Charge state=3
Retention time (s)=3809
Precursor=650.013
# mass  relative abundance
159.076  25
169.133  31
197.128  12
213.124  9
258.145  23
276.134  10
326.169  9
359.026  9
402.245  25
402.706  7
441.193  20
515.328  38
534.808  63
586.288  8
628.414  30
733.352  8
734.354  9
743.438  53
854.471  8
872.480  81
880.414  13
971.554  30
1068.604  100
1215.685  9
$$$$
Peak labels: y9 (1068.60) | y7 (872.48) | y9^2 (534.81) | y6 (743.44) | y4 (515.33) | internal PV-CO (169.13) | y5 (628.41) | y8 (971.55) | b2 (159.08) | y3 (402.25) | b3 (258.15) | b9 (880.41) | internal PV (197.13) | internal AGF (276.13) | internal PVE (326.17) | y10 (1215.69) | y7-H2O (854.47) | b7 (586.29) | b8 (733.35)
ID: SAVAEAGFFPVEDLLNLR [high, 99%]
Molecular formula: C89H138N22O27
Source protein: transketolase (NEZAVI_LOCUS4462, A0A9P0EC84)
Location: 80-97

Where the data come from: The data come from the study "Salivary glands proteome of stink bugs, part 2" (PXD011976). Biological source: Nezara viridula. Conditions of this sample: material: salivary glands; sex and stage: mature female; extract: soluble protein extract, trypsin digest. Digestion of the proteins employed trypsin. Mass spectrometer used: Q Exactive Plus.